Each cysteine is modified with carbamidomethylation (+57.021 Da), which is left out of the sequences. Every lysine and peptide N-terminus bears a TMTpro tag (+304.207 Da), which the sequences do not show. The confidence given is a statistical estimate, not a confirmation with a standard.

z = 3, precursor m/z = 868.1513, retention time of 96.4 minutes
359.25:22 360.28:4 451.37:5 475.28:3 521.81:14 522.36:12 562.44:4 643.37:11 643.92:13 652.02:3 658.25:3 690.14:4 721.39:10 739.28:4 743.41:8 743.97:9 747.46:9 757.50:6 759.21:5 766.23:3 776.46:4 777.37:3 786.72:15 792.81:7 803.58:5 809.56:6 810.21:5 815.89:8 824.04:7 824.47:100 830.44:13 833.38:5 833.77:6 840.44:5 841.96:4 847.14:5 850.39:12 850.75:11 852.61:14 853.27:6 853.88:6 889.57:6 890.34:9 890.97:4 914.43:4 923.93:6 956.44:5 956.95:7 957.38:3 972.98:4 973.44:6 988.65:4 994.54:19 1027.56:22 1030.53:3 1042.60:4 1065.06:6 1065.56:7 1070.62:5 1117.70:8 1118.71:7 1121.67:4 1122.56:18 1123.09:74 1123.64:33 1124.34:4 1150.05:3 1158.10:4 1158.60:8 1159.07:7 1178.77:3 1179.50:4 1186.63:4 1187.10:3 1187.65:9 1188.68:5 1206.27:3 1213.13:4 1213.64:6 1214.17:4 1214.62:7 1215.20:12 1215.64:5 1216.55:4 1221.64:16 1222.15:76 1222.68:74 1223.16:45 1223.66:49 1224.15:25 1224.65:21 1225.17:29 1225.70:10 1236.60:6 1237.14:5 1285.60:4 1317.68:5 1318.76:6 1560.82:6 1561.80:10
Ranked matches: {"GLSLTLVEAEGADREVLADALR": 0.90}
Mods: only the fixed ones
Chemical formula: C106[13C]7H193N29[15N]2O38
Intensity explained: 20%
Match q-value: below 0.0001
Protein: Malonyl CoA-acyl carrier protein transacylase (KY5_7335, A0A291QLL4)
Protein positions: 4032-4053
Labelled peaks: [(1123.09, "b19++"), (359.25, "y3+"), (521.81, "y9++"), (850.39, "b14-H2O++ or b14-NH3++"), (643.37, "y12++"), (1158.60, "b20++"), (1117.70, "b8+"), (743.41, "y14++"), (1118.71, "b8+ isotope"), (1214.62, "b21++"), (1560.82, "b13+"), (889.57, "b6+"), (757.50, "y7+"), (1317.68, "b10+"), (776.46, "b5+"), (988.65, "b7+"), (1042.60, "y9+"), (360.28, "y3+ isotope"), (1285.60, "y12+"), (562.44, "b3+"), (475.28, "b2+"), (658.25, "y6+")]

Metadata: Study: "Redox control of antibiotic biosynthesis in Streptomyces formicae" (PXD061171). Organism: Streptomyces formicae. Experimental condition: material: whole-cell biomass; medium: SFM agar; time: 5 days growth. Protein digestion was performed with trypsin. The measurements used Orbitrap Eclipse as the mass spectrometer and CID for fragmentation. Expect fragment mass errors of up to 0.5 m/z.